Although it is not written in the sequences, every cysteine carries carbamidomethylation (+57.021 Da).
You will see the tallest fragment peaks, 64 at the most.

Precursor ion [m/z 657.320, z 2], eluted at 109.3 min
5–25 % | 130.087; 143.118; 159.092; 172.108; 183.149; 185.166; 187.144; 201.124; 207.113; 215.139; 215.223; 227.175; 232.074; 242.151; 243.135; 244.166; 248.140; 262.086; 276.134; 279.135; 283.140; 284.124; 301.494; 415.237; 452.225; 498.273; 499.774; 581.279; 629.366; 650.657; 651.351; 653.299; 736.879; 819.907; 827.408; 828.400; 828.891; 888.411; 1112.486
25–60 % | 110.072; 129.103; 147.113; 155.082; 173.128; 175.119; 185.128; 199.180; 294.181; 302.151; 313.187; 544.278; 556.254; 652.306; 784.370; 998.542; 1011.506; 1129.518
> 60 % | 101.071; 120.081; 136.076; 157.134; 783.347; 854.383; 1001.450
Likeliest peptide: ALQFAMAEYNR 99%
Modifications: none | Formula: C58H88N16O17S | Share of listed intensity explained: 47% | Cleavages seen: 7 of 10 | Order not fixed by the main ion series: A1-L2, A7-E8, Y9-N10
Fragment assignments: 101.071 Q immonium | 120.081 F immonium | 136.076 Y immonium | 157.134 a2 | 175.119 y1 | 185.128 b2 | 242.151 internal-LQ | 248.140 internal-QF-CO | 276.134 internal-QF | 313.187 b3 | 452.225 y3 | 556.254 y9-H2O 2+ | 652.306 y5 | 783.347 y6 | 854.383 y7 | 1001.450 y8 | 1112.486 y9-NH3 | 1129.518 y9

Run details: Experimental condition: organism: Gallus gallus; fraction: high-pH fraction 7. Proteolysis: trypsin. Recorded with HCD fragmentation (instrument: Q Exactive).